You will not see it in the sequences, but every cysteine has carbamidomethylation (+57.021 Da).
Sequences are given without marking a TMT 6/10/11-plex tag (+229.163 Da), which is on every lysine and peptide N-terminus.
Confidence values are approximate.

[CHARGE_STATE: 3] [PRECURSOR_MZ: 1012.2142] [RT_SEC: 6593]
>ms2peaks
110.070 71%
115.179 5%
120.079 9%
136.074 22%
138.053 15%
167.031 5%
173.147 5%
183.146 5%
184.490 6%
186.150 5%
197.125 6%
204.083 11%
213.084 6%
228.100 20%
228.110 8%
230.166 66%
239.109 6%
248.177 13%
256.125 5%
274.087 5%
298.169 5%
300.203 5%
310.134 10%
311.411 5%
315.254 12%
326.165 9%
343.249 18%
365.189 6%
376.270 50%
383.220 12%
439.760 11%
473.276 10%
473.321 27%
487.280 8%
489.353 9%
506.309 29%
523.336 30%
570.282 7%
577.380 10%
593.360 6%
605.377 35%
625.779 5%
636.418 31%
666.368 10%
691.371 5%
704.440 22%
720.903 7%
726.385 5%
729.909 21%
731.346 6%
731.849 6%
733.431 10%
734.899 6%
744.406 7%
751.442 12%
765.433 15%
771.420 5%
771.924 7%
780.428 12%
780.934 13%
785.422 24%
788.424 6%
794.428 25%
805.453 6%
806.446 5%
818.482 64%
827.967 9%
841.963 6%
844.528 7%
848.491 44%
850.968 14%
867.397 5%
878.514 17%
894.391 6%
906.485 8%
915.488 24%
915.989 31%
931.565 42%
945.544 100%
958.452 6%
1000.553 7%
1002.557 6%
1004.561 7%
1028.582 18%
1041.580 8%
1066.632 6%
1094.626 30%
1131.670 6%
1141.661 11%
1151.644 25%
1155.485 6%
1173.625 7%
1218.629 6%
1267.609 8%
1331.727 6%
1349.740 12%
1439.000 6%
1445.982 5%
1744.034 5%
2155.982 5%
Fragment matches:
y1	376.27
y2	523.34
y3	636.42
y4	751.44
y5	848.49
y6	945.54
y6(2+)	473.28
b1	343.25
b2	506.31
b3	605.38
b4	704.44
b5	818.48
b6	931.57
b7	1094.63
b8	1151.64
b10	1349.74
b12(2+)	794.43
b13(2+)	850.97
b14(2+)	915.49
y4-18	733.43
y7-64	1028.58
y8-64	1141.66
b10-18	1331.73
b11-18(2+)	734.90
b12-18(2+)	785.42
b13-18(2+)	841.96
b14-18(2+)	906.49
a1	315.25
a3	577.38
a7	1066.63
internal-PD	213.08
internal-TH	239.11
internal-GPT	256.13
internal-PPD	310.13
internal-PDI	326.17
internal-PPDIF	570.28
Imm-H	110.07
Imm-F	120.08
Imm-Y	136.07
cleaved tag	230.17
b14(2+) isotope	915.99
Rank 1: LYVVNLYGPTHTLELM[Oxidation]PPDIFK
Confidence in the match: 99%
Mods: oxidation on M16; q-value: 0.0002; Source protein: Inactive dipeptidyl peptidase 10 (Dpp10, Q6NXK7); Location: 295-316; Species: Mus musculus; Measured neutral mass: 3033.621 Da; Order taken from the database: P9-T10, H11-T12, L15-M16

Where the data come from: The biological source of the sample is Mus musculus. The sample was digested using trypsin. Data were collected with HCD fragmentation on Orbitrap Exploris 240.